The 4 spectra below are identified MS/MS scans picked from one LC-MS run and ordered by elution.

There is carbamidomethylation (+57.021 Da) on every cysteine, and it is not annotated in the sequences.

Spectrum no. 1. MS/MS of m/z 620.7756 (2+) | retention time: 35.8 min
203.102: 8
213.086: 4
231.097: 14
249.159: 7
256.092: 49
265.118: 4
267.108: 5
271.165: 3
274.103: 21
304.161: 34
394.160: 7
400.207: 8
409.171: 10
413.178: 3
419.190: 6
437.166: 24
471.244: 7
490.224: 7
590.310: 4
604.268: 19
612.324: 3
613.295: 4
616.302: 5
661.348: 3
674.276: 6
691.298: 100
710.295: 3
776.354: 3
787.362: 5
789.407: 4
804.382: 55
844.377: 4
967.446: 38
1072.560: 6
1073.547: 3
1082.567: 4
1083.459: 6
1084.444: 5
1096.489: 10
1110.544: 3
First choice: (+43.01)-TEYLSNADER
Confidence: secure
Cleavages seen: 8 of 9 | From protein: Cytoplasmic dynein 1 heavy chain 1 (DYNC1H1, Q14204)
Annotation:
691.30: y6
804.38: y7
256.09: b2-H2O
967.45: y8
304.16: y2
437.17: b3
274.10: b2
604.27: y5
409.17: a3
1096.49: y9
490.22: y4
674.28: y6-NH3
419.19: y3
787.36: y7-NH3

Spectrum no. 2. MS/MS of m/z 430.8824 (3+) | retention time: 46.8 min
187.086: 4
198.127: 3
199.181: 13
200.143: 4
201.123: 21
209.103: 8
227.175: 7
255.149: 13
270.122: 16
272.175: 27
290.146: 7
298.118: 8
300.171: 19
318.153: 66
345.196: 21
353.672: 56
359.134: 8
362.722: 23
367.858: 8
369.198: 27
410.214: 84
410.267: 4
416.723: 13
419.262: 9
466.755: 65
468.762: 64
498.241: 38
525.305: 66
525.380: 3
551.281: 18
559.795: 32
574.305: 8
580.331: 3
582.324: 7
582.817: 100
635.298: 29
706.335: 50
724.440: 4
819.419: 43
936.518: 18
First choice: (+43.01)-EWLLAHEGHR
Confidence: secure
Cleavages seen: 7 of 9 | From protein: Methylated-DNA--protein-cysteine methyltransferase (MGMT, P16455)
Annotation:
410.21: y7²⁺
318.15: y5²⁺
466.76: y8²⁺
353.67: y6²⁺
706.34: y6
819.42: y7
498.24: y4
559.80: y9²⁺
635.30: y5
272.18: int WL-CO
369.20: y3
300.17: int WL
551.28: y9-NH3²⁺
199.18: int LL-CO
359.13: b2
209.10: int AH
227.18: int LL

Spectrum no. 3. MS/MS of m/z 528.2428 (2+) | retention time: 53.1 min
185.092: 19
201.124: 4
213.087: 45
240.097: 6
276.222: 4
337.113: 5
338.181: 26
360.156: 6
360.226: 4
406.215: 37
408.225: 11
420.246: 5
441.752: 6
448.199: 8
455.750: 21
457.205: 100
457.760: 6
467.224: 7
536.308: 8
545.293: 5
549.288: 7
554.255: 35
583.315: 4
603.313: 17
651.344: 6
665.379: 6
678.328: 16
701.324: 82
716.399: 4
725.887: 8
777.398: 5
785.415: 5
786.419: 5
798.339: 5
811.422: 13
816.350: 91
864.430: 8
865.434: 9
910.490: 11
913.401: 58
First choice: (+43.01)-VPDFSEYR
Confidence: secure
Cleavages seen: 6 of 7
Annotation:
457.21: y7²⁺
816.35: y6
701.32: y5
913.40: y7
213.09: int PD
554.26: y4
338.18: y2
185.09: int PD-CO
448.20: y7-H2O²⁺
467.22: y3
360.16: int PDF
798.34: y6-H2O

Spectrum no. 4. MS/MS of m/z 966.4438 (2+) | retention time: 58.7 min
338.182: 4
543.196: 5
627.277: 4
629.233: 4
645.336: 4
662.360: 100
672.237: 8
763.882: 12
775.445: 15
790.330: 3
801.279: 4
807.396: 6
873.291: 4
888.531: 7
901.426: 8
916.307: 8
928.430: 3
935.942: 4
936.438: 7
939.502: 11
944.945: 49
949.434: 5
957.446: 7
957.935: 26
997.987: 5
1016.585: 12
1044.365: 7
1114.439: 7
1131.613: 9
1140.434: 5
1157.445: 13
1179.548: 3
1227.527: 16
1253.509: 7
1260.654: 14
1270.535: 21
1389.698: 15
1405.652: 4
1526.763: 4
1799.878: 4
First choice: (+43.01)-SGMSHEEDQLIPNLYR
Confidence: secure
Cleavages seen: 11 of 15 | From protein: Pre-mRNA-processing-splicing factor 8 (PRPF8, Q6P2Q9)
Annotation:
662.36: y5
957.94: p-NH3²⁺
1270.54: b11
1389.70: y11
775.45: y6
1260.65: y10
1157.45: b10
1016.59: y8
763.88: y12²⁺
1131.61: y9
672.24: b6
901.43: y15²⁺
916.31: b8
888.53: y7
957.45: p-H2O²⁺
1253.51: b11-NH3
1044.37: b9
807.40: y13²⁺
543.20: b5
338.18: y2
1526.76: y12
801.28: b7
645.34: y5-NH3

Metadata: Species: Homo sapiens. Experimental condition: strain: BT-474; material: cultured breast cancer cells; extract: full proteome, hydrophilic strong anion exchange fractionation; fraction: 17. enzyme=trypsin. How were the ions fragmented? By HCD.